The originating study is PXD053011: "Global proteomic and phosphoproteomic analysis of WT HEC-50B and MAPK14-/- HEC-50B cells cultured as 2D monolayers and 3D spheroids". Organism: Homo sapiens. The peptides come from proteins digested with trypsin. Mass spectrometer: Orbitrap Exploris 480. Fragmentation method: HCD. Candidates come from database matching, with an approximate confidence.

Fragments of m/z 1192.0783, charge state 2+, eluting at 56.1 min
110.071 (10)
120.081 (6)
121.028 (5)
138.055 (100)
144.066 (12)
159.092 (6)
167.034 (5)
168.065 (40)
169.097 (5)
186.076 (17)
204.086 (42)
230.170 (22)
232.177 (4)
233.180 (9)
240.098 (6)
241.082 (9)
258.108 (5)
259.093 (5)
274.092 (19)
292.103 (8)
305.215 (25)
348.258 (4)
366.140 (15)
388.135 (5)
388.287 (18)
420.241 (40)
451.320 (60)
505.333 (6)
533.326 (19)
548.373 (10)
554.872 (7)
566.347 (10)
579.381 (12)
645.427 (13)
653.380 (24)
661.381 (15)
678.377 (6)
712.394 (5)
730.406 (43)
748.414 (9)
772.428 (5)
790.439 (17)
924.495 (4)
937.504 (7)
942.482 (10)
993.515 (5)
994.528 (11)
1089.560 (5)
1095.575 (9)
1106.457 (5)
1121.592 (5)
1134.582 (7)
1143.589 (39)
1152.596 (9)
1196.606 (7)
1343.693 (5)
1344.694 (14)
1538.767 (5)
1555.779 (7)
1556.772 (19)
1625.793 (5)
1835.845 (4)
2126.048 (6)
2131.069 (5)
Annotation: 110.071 is immonium H; 120.081 is immonium F; 305.215 is cleaved tag; 420.241 is b1; 451.320 is y1; 505.333 is a2; 533.326 is b2; 566.347 is y2; 653.380 is y3; 661.381 is b3; 730.406 is b4-98; 772.428 is y4-18; 790.439 is y4; 937.504 is y5; 942.482 is b6-98; 994.528 is y6; 1089.560 is b7-98; 1095.575 is y7; 1343.693 is y9; 1555.779 is y11
Peptide call: [TMTpro]-DLQS[Phospho]PDFTTGFHSDK[TMTpro], probability 0.99
Modifications: a TMTpro tag on the N-terminus, phosphorylation on S4 and a TMTpro tag on K15
Elemental formula: C90[13C]14H158N21[15N]4O36P
Precursor mass error: +1.3 ppm
Explained intensity: 37%
Source protein: Inhibitor of Bruton tyrosine kinase (IBTK, Q9P2D0)
Taxon: Homo sapiens
Order not fixed by the main ion series: P5-D6, F7-T8